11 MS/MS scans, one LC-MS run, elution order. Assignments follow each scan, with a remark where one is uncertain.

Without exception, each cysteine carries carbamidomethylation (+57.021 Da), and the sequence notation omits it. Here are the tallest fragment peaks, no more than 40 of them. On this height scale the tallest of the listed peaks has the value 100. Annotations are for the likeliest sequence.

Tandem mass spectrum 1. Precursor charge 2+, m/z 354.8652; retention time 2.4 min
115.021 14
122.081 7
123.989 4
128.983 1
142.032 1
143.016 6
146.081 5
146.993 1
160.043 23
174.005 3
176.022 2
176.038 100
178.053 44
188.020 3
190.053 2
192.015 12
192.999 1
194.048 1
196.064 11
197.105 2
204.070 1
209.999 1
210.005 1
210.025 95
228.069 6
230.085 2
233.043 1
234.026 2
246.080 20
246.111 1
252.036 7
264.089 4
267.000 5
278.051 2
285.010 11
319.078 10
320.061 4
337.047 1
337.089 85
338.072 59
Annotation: nothing assigned
Candidates: unidentified
Measured neutral mass: 707.716 Da

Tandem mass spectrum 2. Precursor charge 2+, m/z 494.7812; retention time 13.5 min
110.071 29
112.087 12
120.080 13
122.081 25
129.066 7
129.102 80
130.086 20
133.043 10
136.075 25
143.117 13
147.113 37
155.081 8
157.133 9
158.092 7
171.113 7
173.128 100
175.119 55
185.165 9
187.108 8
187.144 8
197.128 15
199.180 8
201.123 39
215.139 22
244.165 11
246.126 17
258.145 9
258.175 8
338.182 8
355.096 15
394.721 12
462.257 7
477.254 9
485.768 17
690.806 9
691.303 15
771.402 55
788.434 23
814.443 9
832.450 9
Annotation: 147.113 is y1 | 788.434 is y7 | 394.721 is y7²⁺ | 201.123 is b2 | 258.145 is b3 | 129.102 is y1-H2O | 130.086 is y1-NH3 | 771.402 is y7-NH3 | 173.128 is a2 | 112.087 is imm R-NH3
Candidates:
- SIGVRNTNK - 30%
Measured neutral mass: 987.548 Da

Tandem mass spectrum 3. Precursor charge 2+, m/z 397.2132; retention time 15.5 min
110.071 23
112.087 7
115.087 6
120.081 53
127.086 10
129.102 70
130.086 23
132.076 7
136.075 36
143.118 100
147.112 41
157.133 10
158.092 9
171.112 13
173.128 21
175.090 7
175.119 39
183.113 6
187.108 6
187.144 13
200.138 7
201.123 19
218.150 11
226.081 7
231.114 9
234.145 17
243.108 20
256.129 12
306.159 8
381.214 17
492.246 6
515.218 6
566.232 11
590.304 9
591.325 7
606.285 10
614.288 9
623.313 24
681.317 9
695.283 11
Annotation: nothing assigned
Candidates: no reliable match
Measured neutral mass: 792.412 Da

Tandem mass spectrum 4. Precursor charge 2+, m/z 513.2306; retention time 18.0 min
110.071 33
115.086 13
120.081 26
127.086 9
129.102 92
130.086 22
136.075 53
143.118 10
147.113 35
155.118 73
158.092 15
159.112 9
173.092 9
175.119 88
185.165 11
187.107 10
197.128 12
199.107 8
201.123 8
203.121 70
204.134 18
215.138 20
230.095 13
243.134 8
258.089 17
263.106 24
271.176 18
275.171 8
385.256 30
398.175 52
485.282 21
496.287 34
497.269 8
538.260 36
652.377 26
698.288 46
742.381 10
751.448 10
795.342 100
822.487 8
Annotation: 175.119 is y1 | 538.260 is y4 | 698.288 is y5 | 795.342 is y6 | 398.175 is y6²⁺ | 158.092 is y1-NH3 | 203.121 is a2 | 230.095 is internal-PC-CO | 258.089 is internal-PC | 136.075 is imm Y
Candidates:
- VMPCYAER - 85%
Mods: only the fixed ones
Molecular formula: C43H68N12O13S2
Error: -0.4 ppm
Measured neutral mass: 1024.447 Da

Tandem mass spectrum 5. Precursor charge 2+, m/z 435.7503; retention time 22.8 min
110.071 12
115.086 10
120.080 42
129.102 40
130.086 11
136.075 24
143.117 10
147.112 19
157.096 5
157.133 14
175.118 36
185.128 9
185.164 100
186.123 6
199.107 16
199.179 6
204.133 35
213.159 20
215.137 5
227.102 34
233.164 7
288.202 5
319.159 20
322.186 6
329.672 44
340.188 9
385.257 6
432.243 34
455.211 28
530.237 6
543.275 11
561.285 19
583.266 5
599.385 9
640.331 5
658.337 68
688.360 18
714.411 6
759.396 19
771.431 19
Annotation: nothing assigned
Candidates: unknown
Measured neutral mass: 869.486 Da

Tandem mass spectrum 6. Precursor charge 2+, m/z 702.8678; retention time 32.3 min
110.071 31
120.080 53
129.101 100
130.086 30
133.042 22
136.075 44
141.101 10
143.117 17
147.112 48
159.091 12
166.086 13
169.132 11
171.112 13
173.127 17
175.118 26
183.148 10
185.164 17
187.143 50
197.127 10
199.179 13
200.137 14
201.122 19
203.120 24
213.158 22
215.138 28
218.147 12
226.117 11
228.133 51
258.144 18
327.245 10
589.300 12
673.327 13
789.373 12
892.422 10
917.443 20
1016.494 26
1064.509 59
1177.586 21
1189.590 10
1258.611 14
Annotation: 147.112 is y1 | 917.443 is y7 | 1064.509 is y8 | 1177.586 is y9 | 589.300 is y9²⁺ | 228.133 is b3 | 1016.494 is b9 | 1258.611 is b11 | 129.101 is y1-H2O | 130.086 is y1-NH3 | 258.144 is y2-H2O | 200.137 is a3 | 120.080 is imm F | 133.042 is imm C(cam)
Candidates:
- GGLIFCRPDLEK - 90%
Mods: only the fixed ones
Molecular formula: C62H101N17O18S
Error: -1.5 ppm
Measured neutral mass: 1403.721 Da

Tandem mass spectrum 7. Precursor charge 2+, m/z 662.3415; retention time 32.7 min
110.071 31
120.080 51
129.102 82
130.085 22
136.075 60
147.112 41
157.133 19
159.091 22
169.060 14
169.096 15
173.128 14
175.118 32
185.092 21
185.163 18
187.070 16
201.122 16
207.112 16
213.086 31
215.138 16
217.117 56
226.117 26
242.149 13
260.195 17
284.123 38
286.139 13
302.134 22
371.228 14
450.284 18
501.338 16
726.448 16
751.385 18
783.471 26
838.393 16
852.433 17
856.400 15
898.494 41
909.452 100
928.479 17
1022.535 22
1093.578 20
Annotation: nothing assigned
Candidates: no confident match
Measured neutral mass: 1322.668 Da

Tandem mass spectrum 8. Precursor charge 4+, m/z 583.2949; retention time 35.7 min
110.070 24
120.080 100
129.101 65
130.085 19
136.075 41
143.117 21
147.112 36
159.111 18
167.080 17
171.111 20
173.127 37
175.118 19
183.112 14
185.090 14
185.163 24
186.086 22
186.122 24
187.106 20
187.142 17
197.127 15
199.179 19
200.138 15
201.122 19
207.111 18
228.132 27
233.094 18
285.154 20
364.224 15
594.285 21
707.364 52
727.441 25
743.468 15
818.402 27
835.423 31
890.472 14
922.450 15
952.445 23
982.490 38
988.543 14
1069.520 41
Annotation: 175.118 is y1 | 727.441 is y6 | 364.224 is y6²⁺ | 922.450 is y15²⁺ | 186.122 is y3-H2O²⁺ | 1069.520 is b18-H2O²⁺ | 233.094 is a2 | 110.070 is imm H | 136.075 is imm Y
Candidates:
- EMLLDAM[+15.9949]EHPEKYPQLTIR - 55%
Measured neutral mass: 2329.150 Da

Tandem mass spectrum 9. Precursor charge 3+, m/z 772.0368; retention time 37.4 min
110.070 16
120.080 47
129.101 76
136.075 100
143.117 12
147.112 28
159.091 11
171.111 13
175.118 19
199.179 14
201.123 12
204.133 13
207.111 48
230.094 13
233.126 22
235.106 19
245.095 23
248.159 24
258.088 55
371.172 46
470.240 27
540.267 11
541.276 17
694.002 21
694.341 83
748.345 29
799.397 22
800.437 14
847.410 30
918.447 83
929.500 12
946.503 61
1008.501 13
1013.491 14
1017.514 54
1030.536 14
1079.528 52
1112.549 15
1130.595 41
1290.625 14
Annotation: 147.112 is y1 | 248.159 is y2 | 929.500 is y7 | 1030.536 is y8 | 918.447 is y15²⁺ | 694.002 is y17³⁺ | 235.106 is b2 | 129.101 is y1-H2O | 207.111 is a2 | 120.080 is imm F | 136.075 is imm Y
Candidates:
- YAPM[+15.9949]FQTGEDKTEYYLLTK - 90%
Mods: oxidation on M4
Molecular formula: C106H156N22O34S
Error: +0.5 ppm
Measured neutral mass: 2313.089 Da

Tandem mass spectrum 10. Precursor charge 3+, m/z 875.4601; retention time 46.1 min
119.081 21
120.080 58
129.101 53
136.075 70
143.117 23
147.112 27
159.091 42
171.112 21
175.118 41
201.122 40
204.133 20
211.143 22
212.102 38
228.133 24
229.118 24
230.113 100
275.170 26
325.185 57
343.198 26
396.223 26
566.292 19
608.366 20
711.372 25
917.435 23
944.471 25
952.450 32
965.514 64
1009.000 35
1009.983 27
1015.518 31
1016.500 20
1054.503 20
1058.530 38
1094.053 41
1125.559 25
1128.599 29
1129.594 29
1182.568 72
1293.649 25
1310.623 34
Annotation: 175.118 is y1 | 944.471 is y8 | 1015.518 is y9 | 1128.599 is y10 | 230.113 is b2 | 343.198 is b3 | 212.102 is b2-H2O | 325.185 is b3-H2O | 159.091 is imm W | 1129.594 is y10 iso1
Candidates:
- TQIVNWDPVDKTVLANEQVIEGR - 90%
Mods: none
Molecular formula: C115H186N32O38
Error: -0.8 ppm
Measured neutral mass: 2623.358 Da

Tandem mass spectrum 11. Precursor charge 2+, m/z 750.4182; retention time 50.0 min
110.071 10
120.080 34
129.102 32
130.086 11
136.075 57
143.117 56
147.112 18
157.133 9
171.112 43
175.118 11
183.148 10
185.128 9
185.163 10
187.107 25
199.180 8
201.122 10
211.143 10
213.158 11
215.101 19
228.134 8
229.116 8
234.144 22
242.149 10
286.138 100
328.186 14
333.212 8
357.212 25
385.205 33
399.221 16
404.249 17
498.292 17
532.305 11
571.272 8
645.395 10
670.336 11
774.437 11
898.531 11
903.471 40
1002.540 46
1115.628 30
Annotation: 147.112 is y1 | 234.144 is y2 | 333.212 is y3 | 404.249 is y4 | 532.305 is y5 | 645.395 is y6 | 774.437 is y7 | 903.471 is y8 | 1002.540 is y9 | 1115.628 is y10 | 171.112 is b2 | 286.138 is b3 | 385.205 is b4 | 498.292 is b5 | 129.102 is y1-H2O | 130.086 is y1-NH3 | 143.117 is a2 | 357.212 is a4 | 185.163 is internal-VL-CO | 187.107 is internal-VS | 201.122 is internal-VE-CO | 213.158 is internal-VL | 215.101 is internal-VD | 229.116 is internal-VE | 242.149 is internal-LQ | 328.186 is internal-DVL
Candidates:
- AVDVLVEELQAVSK - 99%
Mods: none
Molecular formula: C66H114N16O23
Error: -1.6 ppm
Measured neutral mass: 1498.822 Da

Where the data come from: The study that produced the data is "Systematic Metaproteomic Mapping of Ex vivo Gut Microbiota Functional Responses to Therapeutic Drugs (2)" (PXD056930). Conditions of this sample: organism: human gut metagenome; material: feces (ex vivo cultured gut microbiota). Digestion was done with trypsin. The peptide ions were fragmented by HCD; the mass spectrometer was Orbitrap Exploris 480.